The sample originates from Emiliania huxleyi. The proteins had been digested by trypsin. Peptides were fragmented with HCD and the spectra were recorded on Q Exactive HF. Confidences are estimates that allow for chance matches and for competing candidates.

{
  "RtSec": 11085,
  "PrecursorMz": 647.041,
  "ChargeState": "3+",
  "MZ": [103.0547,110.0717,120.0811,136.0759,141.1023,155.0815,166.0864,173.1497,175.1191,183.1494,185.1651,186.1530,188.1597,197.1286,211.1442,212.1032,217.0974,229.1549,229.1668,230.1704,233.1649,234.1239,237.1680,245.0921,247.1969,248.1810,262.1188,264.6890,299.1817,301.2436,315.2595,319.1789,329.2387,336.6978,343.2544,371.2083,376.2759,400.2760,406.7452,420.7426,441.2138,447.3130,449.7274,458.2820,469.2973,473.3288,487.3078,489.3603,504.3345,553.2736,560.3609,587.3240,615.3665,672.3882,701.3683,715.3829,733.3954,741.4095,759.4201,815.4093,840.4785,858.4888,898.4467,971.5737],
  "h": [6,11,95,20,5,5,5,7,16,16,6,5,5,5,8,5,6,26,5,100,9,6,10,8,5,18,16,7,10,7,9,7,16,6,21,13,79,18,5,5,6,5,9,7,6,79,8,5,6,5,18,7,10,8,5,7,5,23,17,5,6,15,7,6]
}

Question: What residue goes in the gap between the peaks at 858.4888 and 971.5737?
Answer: The separation is 113.0849, consistent with leucine or isoleucine (L/I) at residue mass 113.0841.

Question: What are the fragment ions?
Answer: 376.2759 -> y1, 473.3288 -> y2, 237.1680 -> y2^2, 560.3609 -> y3, 329.2387 -> b1, 400.2760 -> b2, 487.3078 -> b3, 615.3665 -> b4, 672.3882 -> b5, 759.4201 -> b6, 858.4888 -> b7, 971.5737 -> b8, 469.2973 -> b3-18, 741.4095 -> b6-18, 840.4785 -> b7-18, 301.2436 -> a1, 234.1239 -> internal FN-28, 262.1188 -> internal FN, 120.0811 -> imm. F, 230.1704 -> intact tag

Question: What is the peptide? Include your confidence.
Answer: [+229.1629]-VASQGSVLFNFSPK[+229.1629]
Estimated confidence: 99%